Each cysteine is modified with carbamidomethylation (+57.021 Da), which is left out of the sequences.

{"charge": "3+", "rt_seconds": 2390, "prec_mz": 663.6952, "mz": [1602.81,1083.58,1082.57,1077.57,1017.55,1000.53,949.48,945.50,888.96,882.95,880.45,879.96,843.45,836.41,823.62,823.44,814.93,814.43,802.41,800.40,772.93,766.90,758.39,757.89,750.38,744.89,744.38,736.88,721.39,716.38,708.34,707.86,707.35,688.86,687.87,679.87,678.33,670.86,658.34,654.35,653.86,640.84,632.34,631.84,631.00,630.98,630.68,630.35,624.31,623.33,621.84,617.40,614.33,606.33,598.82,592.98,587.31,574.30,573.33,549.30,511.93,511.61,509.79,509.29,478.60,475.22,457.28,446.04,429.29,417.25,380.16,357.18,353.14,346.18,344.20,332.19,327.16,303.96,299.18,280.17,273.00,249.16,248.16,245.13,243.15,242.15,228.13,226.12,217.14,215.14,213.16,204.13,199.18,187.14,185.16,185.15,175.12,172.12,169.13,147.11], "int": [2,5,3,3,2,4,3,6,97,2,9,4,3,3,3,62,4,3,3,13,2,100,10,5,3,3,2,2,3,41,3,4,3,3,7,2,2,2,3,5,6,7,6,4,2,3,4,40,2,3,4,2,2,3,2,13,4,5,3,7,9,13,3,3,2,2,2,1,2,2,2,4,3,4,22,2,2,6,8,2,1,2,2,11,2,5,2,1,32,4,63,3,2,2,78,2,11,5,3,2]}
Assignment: VIMITGDNKGTAIAICRR (99%)
Modifications: only the fixed ones
Chemical formula: C83H149N27O25S2
Calculated monoisotopic mass: 1988.0659 Da
Cleavages seen: 10 of 17
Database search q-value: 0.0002
Organism: Mus musculus
Measured neutral mass: 1988.064 Da
Order not shown by the fragments: G10-R17
Fragment matches:
766.90 y14++
888.96 y16++
185.16 a2+
213.16 b2+
823.44 y15++
716.38 y13++
630.35 y11++
217.14 internal-IM-CO
344.20 b3+
592.98 y16+++
245.13 internal-IM
175.12 y1+
758.39 y14-NH3++
880.45 y16-NH3++
549.30 y15+++
687.87 y12++
945.50 y17++
757.89 y14-H2O++
879.96 y16-H2O++
814.93 y15-NH3++
1000.53 y9-NH3+
587.31 y4-NH3+
215.14 internal-IT
707.86 y13-NH3++
621.84 y11-NH3++
630.68 y17+++
573.33 y10++
814.43 y15-H2O++
509.29 y9++
658.34 y5-NH3+
457.28 b4+
187.14 internal-IT-CO

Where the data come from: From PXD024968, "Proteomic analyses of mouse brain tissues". In terms of species, the sample is from Mus musculus. Protein digestion was performed with trypsin. Instrument: Q Exactive HF (fragmentation by HCD).